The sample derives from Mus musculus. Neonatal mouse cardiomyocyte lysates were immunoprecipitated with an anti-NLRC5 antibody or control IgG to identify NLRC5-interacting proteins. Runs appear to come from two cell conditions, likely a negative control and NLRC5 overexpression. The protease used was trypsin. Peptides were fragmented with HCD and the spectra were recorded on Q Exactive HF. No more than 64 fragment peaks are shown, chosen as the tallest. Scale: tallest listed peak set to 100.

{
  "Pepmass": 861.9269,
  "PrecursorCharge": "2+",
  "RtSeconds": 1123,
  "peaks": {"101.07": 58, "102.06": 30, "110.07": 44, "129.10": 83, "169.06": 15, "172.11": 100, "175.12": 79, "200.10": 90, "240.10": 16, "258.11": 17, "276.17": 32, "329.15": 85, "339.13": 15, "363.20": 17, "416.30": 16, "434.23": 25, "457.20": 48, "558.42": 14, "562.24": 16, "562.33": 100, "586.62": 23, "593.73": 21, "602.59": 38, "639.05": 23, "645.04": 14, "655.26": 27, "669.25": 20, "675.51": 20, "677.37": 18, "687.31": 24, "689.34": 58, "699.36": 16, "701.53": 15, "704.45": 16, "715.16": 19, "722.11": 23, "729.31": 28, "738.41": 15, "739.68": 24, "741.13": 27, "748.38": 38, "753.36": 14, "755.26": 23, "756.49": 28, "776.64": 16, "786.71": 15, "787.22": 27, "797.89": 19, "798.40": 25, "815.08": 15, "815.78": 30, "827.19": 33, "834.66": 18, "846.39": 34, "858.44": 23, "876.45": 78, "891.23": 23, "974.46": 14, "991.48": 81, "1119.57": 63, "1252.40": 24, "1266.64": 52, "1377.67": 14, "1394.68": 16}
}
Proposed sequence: unassigned